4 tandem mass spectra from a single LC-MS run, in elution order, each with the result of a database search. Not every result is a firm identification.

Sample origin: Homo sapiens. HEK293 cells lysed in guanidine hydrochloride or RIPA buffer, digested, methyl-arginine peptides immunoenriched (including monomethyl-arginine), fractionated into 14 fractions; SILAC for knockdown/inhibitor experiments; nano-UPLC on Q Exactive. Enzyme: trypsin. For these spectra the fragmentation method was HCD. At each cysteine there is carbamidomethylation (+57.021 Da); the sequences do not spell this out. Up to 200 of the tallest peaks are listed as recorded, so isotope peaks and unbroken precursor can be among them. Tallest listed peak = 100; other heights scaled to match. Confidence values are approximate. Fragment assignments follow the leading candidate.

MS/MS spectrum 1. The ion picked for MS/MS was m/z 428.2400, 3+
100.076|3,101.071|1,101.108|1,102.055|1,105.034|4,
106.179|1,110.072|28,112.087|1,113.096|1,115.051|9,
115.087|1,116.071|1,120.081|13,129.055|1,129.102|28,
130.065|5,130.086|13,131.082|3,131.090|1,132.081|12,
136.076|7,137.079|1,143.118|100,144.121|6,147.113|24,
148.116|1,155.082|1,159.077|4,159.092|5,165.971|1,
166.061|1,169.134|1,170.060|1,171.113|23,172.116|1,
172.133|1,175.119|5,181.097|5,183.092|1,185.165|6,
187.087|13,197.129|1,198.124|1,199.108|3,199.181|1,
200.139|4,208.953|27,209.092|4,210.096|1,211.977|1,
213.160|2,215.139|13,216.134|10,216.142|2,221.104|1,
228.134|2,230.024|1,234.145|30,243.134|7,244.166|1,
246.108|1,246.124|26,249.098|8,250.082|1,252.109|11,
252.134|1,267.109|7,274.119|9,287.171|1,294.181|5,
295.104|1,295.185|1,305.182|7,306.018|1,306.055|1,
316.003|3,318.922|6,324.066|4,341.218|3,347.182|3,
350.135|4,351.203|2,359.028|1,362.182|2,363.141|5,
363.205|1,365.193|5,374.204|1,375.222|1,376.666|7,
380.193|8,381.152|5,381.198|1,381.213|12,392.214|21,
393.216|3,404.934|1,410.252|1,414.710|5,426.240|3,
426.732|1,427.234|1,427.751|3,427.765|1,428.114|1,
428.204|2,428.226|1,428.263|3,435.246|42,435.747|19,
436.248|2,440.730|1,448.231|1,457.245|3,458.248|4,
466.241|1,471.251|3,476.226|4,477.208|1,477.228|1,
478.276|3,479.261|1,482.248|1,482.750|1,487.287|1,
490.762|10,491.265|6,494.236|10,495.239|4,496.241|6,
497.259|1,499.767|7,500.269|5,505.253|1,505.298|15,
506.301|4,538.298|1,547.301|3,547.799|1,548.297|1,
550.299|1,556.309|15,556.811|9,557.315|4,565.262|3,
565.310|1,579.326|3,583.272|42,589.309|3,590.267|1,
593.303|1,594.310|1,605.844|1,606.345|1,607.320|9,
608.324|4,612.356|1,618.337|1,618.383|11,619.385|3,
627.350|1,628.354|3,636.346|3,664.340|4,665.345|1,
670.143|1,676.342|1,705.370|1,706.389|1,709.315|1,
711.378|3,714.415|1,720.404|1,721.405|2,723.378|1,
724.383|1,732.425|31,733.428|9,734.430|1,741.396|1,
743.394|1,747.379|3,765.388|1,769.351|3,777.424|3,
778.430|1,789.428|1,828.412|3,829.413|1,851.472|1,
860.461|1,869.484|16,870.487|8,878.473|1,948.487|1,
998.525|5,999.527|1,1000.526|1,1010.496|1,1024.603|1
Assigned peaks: 147.113 -> y1, 234.145 -> y2, 305.182 -> y3, 392.214 -> y4, 505.298 -> y5, 618.383 -> y6, 732.425 -> y7, 869.484 -> y8, 435.246 -> y8^2, 998.525 -> y9, 499.767 -> y9^2, 556.309 -> y10^2, 605.844 -> y11^2, 171.113 -> b2, 550.299 -> b5, 664.340 -> b6, 777.424 -> b7, 129.102 -> y1-18, 130.086 -> y1-17, 216.134 -> y2-18, 287.171 -> y3-18, 374.204 -> y4-18, 487.287 -> y5-18, 714.415 -> y7-18, 851.472 -> y8-18, 426.240 -> y8-18^2, 490.762 -> y9-18^2, 547.301 -> y10-18^2, 143.118 -> a2, 636.346 -> a6, 131.082 -> int SA-28, 159.077 -> int SA, 185.165 -> int VI-28, 200.139 -> int NL-28, 213.160 -> int VI, 215.139 -> int IE-28, 228.134 -> int NL, 243.134 -> int IE, 246.108 -> int SAS, 249.098 -> int EH-18, 252.109 -> int HN, 267.109 -> int EH, 341.218 -> int NLL, 362.182 -> int IEH-18, 363.141 -> int EHN-18, 365.193 -> int HNL, 380.193 -> int IEH, 381.152 -> int EHN, 478.276 -> int HNLL, 479.261 -> int VIEH, 494.236 -> int IEHN, 101.108 -> imm K, 102.055 -> imm E, 110.072 -> imm H, 131.090 -> y1-17 iso1, 144.121 -> a2 iso1, 148.116 -> y1 iso1, 172.116 -> b2 iso1, 216.142 -> int IE-28 iso1, 381.198 -> int IEH iso1, 393.216 -> y4 iso1, 435.747 -> y8^2 iso1, 436.248 -> y8^2 iso2, 491.265 -> y9-18^2 iso1, 495.239 -> int IEHN iso1, 500.269 -> y9^2 iso1, 506.301 -> y5 iso1, 547.799 -> y10-18^2 iso1, 548.297 -> y10-18^2 iso2, 556.811 -> y10^2 iso1, 557.315 -> y10^2 iso2, 606.345 -> y11^2 iso1, 619.385 -> y6 iso1, 665.345 -> b6 iso1, 733.428 -> y7 iso1, 734.430 -> y7 iso2, 778.430 -> b7 iso1, 870.487 -> y8 iso1, 999.527 -> y9 iso1, 1000.526 -> y9 iso2
Candidate: AVIEHNLLSASK via the M+1 peak
Certainty: fairly high
Next best: none found

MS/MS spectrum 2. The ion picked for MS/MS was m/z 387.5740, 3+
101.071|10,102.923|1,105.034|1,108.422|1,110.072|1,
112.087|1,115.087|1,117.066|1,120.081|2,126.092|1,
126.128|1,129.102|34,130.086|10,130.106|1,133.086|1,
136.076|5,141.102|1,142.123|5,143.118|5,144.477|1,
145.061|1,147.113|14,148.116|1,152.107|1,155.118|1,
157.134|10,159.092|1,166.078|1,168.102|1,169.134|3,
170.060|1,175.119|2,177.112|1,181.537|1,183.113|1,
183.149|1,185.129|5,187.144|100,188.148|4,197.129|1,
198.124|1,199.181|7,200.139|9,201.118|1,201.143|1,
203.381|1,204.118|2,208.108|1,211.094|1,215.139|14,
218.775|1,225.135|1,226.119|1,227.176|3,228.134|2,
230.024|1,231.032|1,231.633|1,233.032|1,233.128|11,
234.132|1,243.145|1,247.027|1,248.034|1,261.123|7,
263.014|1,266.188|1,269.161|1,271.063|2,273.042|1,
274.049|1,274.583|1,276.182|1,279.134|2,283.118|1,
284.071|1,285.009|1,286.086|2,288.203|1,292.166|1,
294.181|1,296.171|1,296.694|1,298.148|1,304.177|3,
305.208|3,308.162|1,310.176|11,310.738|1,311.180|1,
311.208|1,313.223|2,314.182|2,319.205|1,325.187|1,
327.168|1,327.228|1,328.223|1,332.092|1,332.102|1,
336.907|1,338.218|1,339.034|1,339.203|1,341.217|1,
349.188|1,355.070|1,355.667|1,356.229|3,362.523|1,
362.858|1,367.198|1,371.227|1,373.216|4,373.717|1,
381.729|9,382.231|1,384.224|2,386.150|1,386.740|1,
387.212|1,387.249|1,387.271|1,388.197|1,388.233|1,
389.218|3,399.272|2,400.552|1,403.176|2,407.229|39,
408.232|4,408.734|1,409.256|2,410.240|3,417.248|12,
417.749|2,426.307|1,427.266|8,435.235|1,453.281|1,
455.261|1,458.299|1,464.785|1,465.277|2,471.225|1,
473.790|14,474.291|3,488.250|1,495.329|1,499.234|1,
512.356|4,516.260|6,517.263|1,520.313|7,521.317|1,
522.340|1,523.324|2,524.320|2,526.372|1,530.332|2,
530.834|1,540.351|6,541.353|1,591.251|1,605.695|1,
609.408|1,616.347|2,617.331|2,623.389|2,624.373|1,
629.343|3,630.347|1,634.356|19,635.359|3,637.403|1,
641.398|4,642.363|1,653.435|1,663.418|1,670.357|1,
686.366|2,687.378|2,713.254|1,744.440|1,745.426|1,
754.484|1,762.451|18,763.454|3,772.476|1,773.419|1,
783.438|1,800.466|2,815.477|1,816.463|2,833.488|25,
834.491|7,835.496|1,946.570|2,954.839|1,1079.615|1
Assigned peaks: 147.113 -> y1, 310.176 -> y2, 407.229 -> y3, 204.118 -> y3^2, 520.313 -> y4, 634.356 -> y5, 762.451 -> y6, 381.729 -> y6^2, 833.488 -> y7, 417.248 -> y7^2, 946.570 -> y8, 473.790 -> y8^2, 530.332 -> y9^2, 215.139 -> b2, 328.223 -> b3, 641.398 -> b6, 754.484 -> b7, 129.102 -> y1-18, 130.086 -> y1-17, 292.166 -> y2-18, 389.218 -> y3-18, 617.331 -> y5-17, 745.426 -> y6-17, 373.216 -> y6-17^2, 816.463 -> y7-17, 465.277 -> y8-17^2, 197.129 -> b2-18, 623.389 -> b6-18, 624.373 -> b6-17, 187.144 -> a2, 157.134 -> int LA-28, 185.129 -> int LA, 199.181 -> int LL-28, 200.139 -> int AK, 227.176 -> int LL, 228.134 -> int NL, 233.128 -> int PY-28, 243.145 -> int KN, 261.123 -> int PY, 313.223 -> int LAK, 314.182 -> int AKN, 325.187 -> int NLP, 356.229 -> int KNL, 426.307 -> int LLAK, 427.266 -> int LAKN, 453.281 -> int KNLP, 488.250 -> int NLPY, 136.076 -> imm Y, 130.106 -> y1-18 iso1, 148.116 -> y1 iso1, 188.148 -> a2 iso1, 201.143 -> int AK iso1, 234.132 -> int PY-28 iso1, 311.180 -> y2 iso1, 373.717 -> y6-17^2 iso1, 382.231 -> y6^2 iso1, 408.232 -> y3 iso1, 417.749 -> y7^2 iso1, 474.291 -> y8^2 iso1, 521.317 -> y4 iso1, 530.834 -> y9^2 iso1, 635.359 -> y5 iso1, 763.454 -> y6 iso1, 834.491 -> y7 iso1, 835.496 -> y7 iso2
Candidate: TLLAKNLPYK
Certainty: high
Next best: none found

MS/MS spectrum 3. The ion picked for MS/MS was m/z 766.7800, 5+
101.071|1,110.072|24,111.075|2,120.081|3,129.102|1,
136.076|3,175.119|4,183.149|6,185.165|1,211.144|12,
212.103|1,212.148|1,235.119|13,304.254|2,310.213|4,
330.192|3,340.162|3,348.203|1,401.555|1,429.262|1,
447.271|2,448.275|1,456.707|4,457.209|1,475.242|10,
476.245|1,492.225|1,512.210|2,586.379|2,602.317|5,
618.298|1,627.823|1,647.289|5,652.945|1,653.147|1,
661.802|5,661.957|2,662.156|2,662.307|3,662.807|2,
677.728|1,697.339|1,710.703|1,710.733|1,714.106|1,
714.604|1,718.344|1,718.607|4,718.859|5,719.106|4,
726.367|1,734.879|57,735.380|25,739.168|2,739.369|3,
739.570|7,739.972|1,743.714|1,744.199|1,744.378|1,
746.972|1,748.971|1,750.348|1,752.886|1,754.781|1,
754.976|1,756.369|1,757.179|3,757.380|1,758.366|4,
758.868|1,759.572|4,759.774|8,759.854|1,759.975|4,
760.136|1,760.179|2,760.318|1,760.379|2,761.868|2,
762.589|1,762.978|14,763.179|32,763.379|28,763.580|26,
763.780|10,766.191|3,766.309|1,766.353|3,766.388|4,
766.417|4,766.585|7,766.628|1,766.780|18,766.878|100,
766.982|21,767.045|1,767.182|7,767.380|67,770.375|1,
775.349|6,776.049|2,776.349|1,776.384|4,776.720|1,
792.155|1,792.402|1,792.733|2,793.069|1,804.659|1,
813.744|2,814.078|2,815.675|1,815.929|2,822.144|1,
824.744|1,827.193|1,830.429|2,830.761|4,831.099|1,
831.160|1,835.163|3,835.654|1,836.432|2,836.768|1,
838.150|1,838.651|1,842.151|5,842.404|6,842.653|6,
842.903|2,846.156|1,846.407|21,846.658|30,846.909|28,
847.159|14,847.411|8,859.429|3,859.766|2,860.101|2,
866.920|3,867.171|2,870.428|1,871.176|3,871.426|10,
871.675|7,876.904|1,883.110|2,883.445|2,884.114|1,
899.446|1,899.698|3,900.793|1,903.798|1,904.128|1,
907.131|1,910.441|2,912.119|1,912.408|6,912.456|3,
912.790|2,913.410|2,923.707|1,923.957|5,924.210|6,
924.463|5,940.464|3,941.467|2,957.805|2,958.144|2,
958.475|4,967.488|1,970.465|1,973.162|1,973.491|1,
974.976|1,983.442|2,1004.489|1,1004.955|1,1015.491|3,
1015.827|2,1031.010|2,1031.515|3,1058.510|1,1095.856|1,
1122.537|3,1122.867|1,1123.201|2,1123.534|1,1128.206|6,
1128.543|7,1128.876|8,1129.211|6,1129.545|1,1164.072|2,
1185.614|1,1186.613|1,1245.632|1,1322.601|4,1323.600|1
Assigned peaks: 175.119 -> y1, 475.242 -> y3, 647.289 -> y5, 775.349 -> y6, 912.408 -> y7, 456.707 -> y7^2, 983.442 -> y8, 492.225 -> y8^2, 1322.601 -> y11, 661.802 -> y11^2, 718.344 -> y12^2, 1164.072 -> y19^2, 776.384 -> y19^3, 912.456 -> y23^3, 1015.491 -> y26^3, 697.339 -> y30^5, 739.369 -> y32^5, 235.119 -> b2, 348.203 -> b3, 447.271 -> b4, 907.131 -> b24^3, 330.192 -> b3-18, 429.262 -> b4-18, 940.464 -> b9-18, 618.298 -> b12-18^2, 1245.632 -> b22-18^2, 763.179 -> precursor-18^5, 763.379 -> precursor-17^5, 766.780 -> precursor^5, 310.213 -> int PLV, 340.162 -> int PNQ, 512.210 -> int PNQGD, 101.071 -> imm Q, 110.072 -> imm H, 120.081 -> imm F, 136.076 -> imm Y, 111.075 -> imm H iso1, 448.275 -> b4 iso1, 457.209 -> y7^2 iso1, 476.245 -> y3 iso1, 662.307 -> y11^2 iso1, 662.807 -> y11^2 iso2, 739.570 -> y32^5 iso1, 763.580 -> precursor-17^5 iso1, 763.780 -> precursor-17^5 iso2, 766.982 -> precursor^5 iso1, 767.182 -> precursor^5 iso2, 776.349 -> y6 iso1, 776.720 -> y19^3 iso1, 912.790 -> y23^3 iso1, 913.410 -> y7 iso1, 941.467 -> b9-18 iso1, 1015.827 -> y26^3 iso1, 1323.600 -> y11 iso1
Candidate: HPLVPNQGDHSAHLPRPQQ[+0.9840]HFLPNQAHQGDHYR
Certainty: very low
Next best: HPLVPNQGDHSAHLPRPQ[+0.9840]QHFLPNQAHQGDHYR (very low); HPLVPNQGDHSAHLPRPQQHFLPNQAHQGDHYR via the M+1 peak (very low); HPLVPN[+0.9840]QGDHSAHLPRPQQHFLPNQAHQGDHYR (very low)

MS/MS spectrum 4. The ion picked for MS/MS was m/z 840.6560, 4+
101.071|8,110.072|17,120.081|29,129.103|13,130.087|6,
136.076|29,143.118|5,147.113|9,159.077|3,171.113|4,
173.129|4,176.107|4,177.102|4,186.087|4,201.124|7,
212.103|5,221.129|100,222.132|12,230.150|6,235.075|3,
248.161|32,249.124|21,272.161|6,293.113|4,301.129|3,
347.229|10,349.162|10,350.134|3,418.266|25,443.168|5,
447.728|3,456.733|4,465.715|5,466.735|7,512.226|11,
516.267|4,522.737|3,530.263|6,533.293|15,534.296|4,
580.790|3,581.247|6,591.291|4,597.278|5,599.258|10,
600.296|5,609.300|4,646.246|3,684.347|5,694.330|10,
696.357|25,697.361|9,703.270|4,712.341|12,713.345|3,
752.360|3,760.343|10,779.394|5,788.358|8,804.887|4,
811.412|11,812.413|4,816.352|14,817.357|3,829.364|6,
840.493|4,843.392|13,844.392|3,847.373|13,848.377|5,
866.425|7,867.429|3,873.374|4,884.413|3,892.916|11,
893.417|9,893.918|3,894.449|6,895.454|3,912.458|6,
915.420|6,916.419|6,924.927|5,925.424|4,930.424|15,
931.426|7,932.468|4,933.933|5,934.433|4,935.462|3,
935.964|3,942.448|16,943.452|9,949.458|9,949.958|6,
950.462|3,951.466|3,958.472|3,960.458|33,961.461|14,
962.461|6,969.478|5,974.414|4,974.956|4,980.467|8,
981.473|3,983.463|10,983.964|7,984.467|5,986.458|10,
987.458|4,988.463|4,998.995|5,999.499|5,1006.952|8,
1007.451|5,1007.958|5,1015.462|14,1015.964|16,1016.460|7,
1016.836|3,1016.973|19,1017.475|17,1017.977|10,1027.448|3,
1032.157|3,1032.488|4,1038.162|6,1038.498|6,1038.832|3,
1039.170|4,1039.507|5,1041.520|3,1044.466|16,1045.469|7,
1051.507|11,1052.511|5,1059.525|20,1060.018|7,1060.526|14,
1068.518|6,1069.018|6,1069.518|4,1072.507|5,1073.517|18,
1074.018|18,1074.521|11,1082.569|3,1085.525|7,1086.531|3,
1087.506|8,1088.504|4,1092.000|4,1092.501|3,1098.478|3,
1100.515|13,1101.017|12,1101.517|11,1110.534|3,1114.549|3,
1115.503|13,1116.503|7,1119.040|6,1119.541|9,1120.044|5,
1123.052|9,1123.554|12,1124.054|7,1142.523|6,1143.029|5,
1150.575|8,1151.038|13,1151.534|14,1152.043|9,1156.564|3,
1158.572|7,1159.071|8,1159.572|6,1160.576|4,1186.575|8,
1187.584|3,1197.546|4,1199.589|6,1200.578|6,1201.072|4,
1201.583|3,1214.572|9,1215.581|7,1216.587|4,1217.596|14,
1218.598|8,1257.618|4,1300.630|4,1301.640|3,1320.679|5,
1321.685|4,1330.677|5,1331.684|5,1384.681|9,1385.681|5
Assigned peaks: 147.113 -> y1, 248.161 -> y2, 347.229 -> y3, 418.266 -> y4, 533.293 -> y5, 696.357 -> y6, 843.392 -> y7, 930.424 -> y8, 465.715 -> y8^2, 1044.466 -> y9, 522.737 -> y9^2, 1115.503 -> y10, 1214.572 -> y11, 1384.681 -> y13, 804.887 -> y15^2, 933.933 -> y17^2, 1015.462 -> y18^2, 1100.515 -> y20^2, 1151.038 -> y21^2, 1200.578 -> y22^2, 1300.630 -> y24^2, 249.124 -> b2, 597.278 -> b5, 760.343 -> b6, 847.373 -> b7, 960.458 -> b8, 1059.525 -> b9, 530.263 -> b9^2, 580.790 -> b10^2, 1217.596 -> b11, 609.300 -> b11^2, 1330.677 -> b12, 1016.973 -> b18^2, 1073.517 -> b19^2, 1123.052 -> b20^2, 1158.572 -> b21^2, 129.103 -> y1-18, 130.087 -> y1-17, 230.150 -> y2-18, 201.124 -> y4-17^2, 516.267 -> y5-17, 779.394 -> y7-64, 866.425 -> y8-64, 980.467 -> y9-64, 1027.448 -> y9-17, 1051.507 -> y10-64, 1098.478 -> y10-17, 1150.575 -> y11-64, 1197.546 -> y11-17, 1320.679 -> y13-64, 752.360 -> y14-18^2, 924.927 -> y17-18^2, 983.463 -> y18-64^2, 1006.952 -> y18-17^2, 1068.518 -> y20-64^2, 1092.000 -> y20-17^2, 1119.040 -> y21-64^2, 1142.523 -> y21-17^2, 829.364 -> b7-18, 942.448 -> b8-18, 1041.520 -> b9-18, 1199.589 -> b11-18, 600.296 -> b11-18^2, 221.129 -> a2, 932.468 -> a8, 143.118 -> int GL-28, 159.077 -> int TG, 171.113 -> int GL, 186.087 -> int AN, 212.103 -> int PN, 235.075 -> int SM[+15.9949], 272.161 -> int TGL, 293.113 -> int YE, 301.129 -> int HY, 349.162 -> int PNH, 350.134 -> int YDA, 512.226 -> int PNHY, 599.258 -> int PNHYS, 712.341 -> int PNHYSI, 110.072 -> imm H, 120.081 -> imm F, 136.076 -> imm Y, 222.132 -> a2 iso1, 534.296 -> y5 iso1, 697.361 -> y6 iso1, 713.345 -> int PNHYSI iso1, 844.392 -> y7 iso1, 848.377 -> b7 iso1, 867.429 -> y8-64 iso1, 925.424 -> y17-18^2 iso1, 931.426 -> y8 iso1, 934.433 -> y17^2 iso1, 943.452 -> b8-18 iso1, 961.461 -> b8 iso1, 962.461 -> b8 iso2, 981.473 -> y9-64 iso1, 983.964 -> y18-64^2 iso1, 984.467 -> y18-64^2 iso2, 1007.451 -> y18-17^2 iso1, 1007.958 -> y18-17^2 iso2, 1015.964 -> y18^2 iso1, 1016.460 -> y18^2 iso2, 1017.475 -> b18^2 iso1, 1017.977 -> b18^2 iso2, 1045.469 -> y9 iso1, 1052.511 -> y10-64 iso1, 1060.526 -> b9 iso1, 1069.018 -> y20-64^2 iso1, 1069.518 -> y20-64^2 iso2, 1074.018 -> b19^2 iso1, 1074.521 -> b19^2 iso2, 1092.501 -> y20-17^2 iso1, 1101.017 -> y20^2 iso1, 1101.517 -> y20^2 iso2, 1116.503 -> y10 iso1, 1119.541 -> y21-64^2 iso1, 1120.044 -> y21-64^2 iso2, 1123.554 -> b20^2 iso1, 1124.054 -> b20^2 iso2, 1143.029 -> y21-17^2 iso1, 1151.534 -> y21^2 iso1, 1152.043 -> y21^2 iso2, 1159.071 -> b21^2 iso1, 1159.572 -> b21^2 iso2, 1201.072 -> y22^2 iso1, 1201.583 -> y22^2 iso2, 1215.581 -> y11 iso1, 1216.587 -> y11 iso2, 1218.598 -> b11 iso1, 1321.685 -> y13-64 iso1, 1331.684 -> b12 iso1, 1385.681 -> y13 iso1
Candidate: TFPNHYSIVTGLYEESHGIVANSM[+15.9949]YDAVTK
Certainty: high
Next best: none found